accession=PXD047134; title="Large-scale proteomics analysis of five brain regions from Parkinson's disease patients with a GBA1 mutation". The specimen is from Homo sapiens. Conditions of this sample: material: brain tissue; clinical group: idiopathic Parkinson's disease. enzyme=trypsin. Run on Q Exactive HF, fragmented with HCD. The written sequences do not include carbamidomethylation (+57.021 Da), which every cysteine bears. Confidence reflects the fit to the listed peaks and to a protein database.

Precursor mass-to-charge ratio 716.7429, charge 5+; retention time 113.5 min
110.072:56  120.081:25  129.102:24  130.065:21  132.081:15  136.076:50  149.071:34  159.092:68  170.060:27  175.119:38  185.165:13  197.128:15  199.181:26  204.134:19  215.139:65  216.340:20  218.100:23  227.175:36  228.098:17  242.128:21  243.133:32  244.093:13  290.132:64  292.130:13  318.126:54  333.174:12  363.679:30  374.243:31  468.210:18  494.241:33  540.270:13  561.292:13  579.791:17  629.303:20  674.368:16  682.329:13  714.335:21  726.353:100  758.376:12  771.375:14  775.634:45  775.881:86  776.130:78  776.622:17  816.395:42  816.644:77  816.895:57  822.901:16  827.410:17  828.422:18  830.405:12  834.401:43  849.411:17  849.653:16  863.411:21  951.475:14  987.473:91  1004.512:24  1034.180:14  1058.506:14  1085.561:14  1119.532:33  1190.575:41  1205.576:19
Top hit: WMYPSDRPLQSNDKEQLQAGWSVHPGGQPDR
Confidence: low, 60%
Labelled peaks:
726.353	y7+
159.092	immonium W
290.132	a2+
110.072	immonium H
318.126	b2+
136.076	immonium Y
175.119	y1+
363.679	y7++
863.411	y8+
629.303	y6+
682.329	y13++
Further peaks fit a co-eluting peptide: EIADGLCLEVEGK [z=2] - y2+ 204.134, b2+ 243.133, y5+ 561.292, y6+ 674.368, y7+ 834.401, y9+ 1004.512, y10+ 1119.532, y11+ 1190.575